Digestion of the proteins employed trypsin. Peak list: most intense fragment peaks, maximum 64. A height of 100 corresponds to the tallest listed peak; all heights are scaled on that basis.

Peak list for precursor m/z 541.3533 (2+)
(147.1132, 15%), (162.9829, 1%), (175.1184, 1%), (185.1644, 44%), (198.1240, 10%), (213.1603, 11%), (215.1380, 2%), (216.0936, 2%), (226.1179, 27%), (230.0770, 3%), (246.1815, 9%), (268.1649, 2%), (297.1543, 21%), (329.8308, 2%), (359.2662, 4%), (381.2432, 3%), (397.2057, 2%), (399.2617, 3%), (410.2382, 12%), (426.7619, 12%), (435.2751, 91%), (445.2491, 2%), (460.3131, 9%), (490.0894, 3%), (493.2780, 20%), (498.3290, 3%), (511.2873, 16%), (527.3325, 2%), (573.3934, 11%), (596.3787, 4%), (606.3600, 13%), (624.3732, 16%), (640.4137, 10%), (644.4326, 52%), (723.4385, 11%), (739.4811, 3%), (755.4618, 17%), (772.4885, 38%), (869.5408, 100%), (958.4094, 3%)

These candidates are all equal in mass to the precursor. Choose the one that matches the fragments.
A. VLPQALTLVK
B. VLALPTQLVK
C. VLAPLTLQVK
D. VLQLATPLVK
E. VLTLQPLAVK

A, which is VLPQALTLVK. A count of matched b and y ions gives 11 for A, 7 for B, 6 for C, 7 for D and 5 for E.

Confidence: 99%
Ions assigned:
ion	m/z
y1	147.1132
a2	185.1644
internal PQ-CO	198.1240
b2	213.1603
internal LT	215.1380
internal PQ	226.1179
y2	246.1815
internal PQA	297.1543
y3	359.2662
internal ALTL	399.2617
internal LPQA	410.2382
y8-NH3++	426.7619
y8++	435.2751
y4	460.3131
internal PQALT	511.2873
y5	573.3934
internal PQALTL	624.3732
y6	644.4326
b7	723.4385
y7-NH3	755.4618
y7	772.4885
y8	869.5408